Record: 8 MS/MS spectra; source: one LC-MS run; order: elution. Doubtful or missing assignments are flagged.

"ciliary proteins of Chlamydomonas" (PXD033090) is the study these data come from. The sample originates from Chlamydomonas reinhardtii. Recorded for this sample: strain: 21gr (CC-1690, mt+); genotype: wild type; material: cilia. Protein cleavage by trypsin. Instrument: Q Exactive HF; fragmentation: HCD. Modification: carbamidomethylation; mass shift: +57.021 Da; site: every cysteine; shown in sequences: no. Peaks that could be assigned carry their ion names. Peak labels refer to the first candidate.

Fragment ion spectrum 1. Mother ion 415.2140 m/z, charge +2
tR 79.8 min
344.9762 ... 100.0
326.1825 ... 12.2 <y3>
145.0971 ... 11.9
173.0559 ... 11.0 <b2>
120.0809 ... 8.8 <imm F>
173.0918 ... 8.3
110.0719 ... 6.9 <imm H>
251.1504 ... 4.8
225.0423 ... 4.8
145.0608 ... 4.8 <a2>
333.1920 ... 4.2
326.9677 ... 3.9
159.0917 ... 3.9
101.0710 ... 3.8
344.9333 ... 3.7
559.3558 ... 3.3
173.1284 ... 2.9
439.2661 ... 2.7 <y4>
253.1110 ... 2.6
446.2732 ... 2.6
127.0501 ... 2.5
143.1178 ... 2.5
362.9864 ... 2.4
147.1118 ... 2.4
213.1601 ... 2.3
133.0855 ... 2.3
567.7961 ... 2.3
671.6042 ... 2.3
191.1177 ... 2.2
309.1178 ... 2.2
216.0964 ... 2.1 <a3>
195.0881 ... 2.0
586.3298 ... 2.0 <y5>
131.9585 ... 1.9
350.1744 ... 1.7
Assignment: DGAFIHGL
Chance of being right: 80%
Other contenders: none in contention

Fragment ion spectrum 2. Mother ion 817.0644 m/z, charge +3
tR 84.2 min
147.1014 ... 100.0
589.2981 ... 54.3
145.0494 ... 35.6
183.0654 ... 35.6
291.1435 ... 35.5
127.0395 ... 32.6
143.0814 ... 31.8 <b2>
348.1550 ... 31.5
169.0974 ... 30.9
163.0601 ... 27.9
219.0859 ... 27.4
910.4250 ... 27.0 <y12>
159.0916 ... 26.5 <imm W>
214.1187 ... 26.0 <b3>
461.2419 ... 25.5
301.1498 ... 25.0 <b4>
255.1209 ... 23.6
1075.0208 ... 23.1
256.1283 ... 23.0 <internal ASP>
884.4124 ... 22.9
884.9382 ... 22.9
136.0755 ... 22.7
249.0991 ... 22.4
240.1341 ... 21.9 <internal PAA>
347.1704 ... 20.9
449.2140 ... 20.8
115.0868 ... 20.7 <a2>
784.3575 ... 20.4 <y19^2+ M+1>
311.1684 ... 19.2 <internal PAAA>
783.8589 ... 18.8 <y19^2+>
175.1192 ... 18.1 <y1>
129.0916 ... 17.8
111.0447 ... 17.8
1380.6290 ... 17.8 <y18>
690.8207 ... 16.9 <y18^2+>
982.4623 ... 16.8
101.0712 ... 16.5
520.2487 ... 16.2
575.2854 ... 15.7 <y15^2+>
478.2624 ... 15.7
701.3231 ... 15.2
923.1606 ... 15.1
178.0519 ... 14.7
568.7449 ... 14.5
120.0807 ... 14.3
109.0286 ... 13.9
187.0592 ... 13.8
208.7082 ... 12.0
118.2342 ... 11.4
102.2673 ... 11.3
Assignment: AAASPAAAASLWSSGPAAGHGGGGGGGAAR picked at isotope +1
Chance of being right: 90%
Other contenders: none in contention
Mods: none

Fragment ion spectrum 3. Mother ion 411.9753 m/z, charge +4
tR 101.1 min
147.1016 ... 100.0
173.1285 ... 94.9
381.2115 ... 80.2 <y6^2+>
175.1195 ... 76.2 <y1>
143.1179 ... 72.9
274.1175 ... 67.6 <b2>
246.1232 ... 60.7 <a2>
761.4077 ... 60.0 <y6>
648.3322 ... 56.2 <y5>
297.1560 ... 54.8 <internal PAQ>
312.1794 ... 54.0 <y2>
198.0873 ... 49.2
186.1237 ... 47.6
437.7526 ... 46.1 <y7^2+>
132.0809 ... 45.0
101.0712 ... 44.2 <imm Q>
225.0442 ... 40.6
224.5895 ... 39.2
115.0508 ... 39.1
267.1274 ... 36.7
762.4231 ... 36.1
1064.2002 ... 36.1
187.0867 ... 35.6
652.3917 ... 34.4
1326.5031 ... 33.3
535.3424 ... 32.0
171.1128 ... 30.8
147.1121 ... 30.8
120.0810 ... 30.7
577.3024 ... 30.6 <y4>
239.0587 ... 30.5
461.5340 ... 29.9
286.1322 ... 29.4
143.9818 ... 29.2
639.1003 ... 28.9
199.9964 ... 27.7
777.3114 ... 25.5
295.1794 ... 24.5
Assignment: SWPAQLSILAQHHR picked at isotope +1
Chance of being right: 99%
Other contenders: none in contention
Mods: none

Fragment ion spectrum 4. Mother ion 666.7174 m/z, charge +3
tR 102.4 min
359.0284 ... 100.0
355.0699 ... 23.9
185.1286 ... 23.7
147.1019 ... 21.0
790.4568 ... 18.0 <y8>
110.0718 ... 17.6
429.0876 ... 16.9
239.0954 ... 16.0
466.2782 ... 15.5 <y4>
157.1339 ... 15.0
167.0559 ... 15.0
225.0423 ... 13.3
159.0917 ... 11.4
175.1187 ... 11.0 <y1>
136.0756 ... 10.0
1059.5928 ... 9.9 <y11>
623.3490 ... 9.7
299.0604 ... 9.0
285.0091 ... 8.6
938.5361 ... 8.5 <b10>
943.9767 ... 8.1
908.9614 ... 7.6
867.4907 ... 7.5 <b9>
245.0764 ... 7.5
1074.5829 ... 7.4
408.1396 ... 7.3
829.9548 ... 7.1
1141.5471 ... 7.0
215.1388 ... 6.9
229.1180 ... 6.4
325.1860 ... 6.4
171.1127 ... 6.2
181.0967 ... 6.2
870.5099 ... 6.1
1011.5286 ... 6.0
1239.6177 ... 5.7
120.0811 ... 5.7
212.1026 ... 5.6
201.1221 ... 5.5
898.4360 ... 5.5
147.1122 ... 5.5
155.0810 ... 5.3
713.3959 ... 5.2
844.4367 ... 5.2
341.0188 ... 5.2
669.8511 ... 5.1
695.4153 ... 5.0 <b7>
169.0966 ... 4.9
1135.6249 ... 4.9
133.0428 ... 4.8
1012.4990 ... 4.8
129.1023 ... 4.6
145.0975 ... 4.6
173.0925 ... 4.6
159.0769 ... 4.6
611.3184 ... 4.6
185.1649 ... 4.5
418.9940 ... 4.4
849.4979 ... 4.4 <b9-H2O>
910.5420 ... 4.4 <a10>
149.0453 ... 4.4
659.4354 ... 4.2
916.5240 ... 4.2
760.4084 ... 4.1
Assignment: RPSALGLATAPTAPGGLPPPR picked at isotope +1
Chance of being right: 90%
Other contenders: none in contention
Mods: none

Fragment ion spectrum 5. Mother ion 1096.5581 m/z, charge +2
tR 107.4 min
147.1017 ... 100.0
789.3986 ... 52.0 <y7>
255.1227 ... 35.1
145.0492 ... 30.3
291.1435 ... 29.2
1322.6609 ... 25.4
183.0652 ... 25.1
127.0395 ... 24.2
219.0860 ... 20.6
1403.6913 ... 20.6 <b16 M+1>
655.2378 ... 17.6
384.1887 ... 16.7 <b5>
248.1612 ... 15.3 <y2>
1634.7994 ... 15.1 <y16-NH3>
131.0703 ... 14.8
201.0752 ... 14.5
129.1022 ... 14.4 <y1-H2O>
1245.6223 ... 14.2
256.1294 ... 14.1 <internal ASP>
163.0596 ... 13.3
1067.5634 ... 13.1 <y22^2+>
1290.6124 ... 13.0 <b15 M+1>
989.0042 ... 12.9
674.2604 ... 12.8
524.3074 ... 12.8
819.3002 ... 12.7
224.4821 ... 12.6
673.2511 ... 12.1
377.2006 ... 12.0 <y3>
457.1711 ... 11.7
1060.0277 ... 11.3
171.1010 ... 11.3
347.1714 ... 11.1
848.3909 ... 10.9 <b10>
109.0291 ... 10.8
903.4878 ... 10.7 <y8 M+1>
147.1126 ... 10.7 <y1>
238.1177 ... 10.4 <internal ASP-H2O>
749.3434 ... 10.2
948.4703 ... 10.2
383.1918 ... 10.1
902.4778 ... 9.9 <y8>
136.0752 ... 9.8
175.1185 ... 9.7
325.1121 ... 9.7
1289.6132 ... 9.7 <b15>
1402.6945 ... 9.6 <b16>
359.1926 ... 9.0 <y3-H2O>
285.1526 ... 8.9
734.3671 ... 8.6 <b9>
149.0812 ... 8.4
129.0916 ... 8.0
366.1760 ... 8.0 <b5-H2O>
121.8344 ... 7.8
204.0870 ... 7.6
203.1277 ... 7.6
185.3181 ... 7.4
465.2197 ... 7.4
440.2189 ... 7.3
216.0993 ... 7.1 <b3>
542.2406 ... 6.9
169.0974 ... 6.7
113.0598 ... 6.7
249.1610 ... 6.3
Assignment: GASPAVGGHNVGGLDIPSLDETK picked at isotope +1
Chance of being right: 85%
Other contenders: none in contention
Mods: none

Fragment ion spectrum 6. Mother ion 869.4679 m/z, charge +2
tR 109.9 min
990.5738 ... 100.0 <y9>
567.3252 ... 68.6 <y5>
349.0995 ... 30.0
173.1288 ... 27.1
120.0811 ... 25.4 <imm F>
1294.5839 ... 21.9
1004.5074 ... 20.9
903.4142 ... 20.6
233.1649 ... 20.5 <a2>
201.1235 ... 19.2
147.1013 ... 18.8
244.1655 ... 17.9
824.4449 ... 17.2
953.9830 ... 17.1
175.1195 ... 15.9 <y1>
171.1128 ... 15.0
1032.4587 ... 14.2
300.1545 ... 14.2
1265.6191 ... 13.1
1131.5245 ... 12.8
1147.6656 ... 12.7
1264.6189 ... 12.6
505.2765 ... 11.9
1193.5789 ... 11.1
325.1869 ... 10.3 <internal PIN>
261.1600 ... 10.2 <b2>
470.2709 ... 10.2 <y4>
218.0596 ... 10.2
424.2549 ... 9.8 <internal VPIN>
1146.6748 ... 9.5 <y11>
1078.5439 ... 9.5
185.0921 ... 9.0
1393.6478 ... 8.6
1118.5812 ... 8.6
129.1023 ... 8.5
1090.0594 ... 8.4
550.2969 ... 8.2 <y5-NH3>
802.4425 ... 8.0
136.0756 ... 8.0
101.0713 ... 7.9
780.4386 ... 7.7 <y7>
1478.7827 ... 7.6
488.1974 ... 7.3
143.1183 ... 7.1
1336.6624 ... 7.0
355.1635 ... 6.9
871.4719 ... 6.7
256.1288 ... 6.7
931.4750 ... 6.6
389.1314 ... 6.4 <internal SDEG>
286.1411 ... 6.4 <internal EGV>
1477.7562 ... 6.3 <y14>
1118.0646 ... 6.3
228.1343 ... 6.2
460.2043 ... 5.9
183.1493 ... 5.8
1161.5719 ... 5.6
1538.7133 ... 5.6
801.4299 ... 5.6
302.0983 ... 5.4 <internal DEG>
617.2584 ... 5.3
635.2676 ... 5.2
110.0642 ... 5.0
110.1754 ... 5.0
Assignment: IFSDEGVPINVPPPTR
Chance of being right: 90%
Other contenders: none in contention
Mods: none; Specificity: one end was not made by the enzyme

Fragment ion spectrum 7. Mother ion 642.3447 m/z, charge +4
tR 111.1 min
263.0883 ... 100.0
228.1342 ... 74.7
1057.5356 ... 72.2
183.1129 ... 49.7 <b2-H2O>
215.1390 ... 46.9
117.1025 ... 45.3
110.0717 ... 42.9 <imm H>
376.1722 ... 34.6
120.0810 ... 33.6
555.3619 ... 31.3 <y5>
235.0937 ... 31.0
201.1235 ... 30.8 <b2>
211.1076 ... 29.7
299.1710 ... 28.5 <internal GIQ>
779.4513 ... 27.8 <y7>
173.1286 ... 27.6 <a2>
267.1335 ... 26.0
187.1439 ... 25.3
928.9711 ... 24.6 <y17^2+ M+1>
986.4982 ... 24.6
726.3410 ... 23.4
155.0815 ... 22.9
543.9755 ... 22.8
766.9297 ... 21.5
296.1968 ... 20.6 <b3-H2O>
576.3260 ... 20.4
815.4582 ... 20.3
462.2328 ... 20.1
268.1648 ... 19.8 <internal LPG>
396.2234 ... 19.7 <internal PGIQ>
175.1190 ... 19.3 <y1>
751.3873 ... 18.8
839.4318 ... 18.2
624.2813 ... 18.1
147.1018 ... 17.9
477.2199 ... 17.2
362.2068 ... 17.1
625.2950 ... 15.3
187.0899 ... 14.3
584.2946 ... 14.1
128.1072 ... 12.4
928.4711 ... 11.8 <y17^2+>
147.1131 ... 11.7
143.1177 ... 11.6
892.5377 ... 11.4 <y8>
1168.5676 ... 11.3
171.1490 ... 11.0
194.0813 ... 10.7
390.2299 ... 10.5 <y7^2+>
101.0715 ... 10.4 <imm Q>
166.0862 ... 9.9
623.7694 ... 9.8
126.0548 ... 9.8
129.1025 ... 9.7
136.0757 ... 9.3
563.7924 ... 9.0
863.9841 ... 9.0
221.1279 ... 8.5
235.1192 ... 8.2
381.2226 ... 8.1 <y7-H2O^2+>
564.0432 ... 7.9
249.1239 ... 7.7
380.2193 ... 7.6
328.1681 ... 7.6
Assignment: VTLPGIQPHDEAEDGILHSPAVLR picked at isotope +2
Chance of being right: 90%
Other contenders: none in contention
Mods: none

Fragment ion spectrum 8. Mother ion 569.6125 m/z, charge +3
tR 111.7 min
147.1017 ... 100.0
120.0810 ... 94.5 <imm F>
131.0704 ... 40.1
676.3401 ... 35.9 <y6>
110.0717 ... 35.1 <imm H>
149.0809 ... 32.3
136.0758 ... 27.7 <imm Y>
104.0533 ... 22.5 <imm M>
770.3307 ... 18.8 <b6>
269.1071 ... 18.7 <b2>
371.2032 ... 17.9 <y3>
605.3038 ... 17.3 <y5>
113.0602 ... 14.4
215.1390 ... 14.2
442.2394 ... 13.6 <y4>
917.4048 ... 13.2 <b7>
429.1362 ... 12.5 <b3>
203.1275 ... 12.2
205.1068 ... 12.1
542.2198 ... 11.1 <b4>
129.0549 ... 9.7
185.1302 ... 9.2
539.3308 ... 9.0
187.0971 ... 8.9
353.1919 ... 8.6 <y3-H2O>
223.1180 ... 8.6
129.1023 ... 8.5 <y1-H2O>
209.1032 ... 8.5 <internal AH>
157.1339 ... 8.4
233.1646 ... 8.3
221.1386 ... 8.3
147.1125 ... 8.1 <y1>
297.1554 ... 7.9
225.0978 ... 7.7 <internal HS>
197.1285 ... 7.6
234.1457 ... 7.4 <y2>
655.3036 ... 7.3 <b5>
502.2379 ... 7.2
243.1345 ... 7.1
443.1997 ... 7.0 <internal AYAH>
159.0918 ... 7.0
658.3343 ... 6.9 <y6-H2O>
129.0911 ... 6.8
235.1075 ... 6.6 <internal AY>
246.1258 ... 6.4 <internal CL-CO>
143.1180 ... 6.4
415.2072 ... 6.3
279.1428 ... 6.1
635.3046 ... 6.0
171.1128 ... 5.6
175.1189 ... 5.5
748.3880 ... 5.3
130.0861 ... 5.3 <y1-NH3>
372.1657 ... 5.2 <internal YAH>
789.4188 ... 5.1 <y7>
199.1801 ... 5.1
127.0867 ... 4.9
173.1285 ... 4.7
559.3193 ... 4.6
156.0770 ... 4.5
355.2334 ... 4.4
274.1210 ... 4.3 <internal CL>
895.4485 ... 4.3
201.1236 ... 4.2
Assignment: MHCLLDFIAYAHSK picked at isotope +1
Chance of being right: 99%
Other contenders: none in contention
Mods: only the fixed ones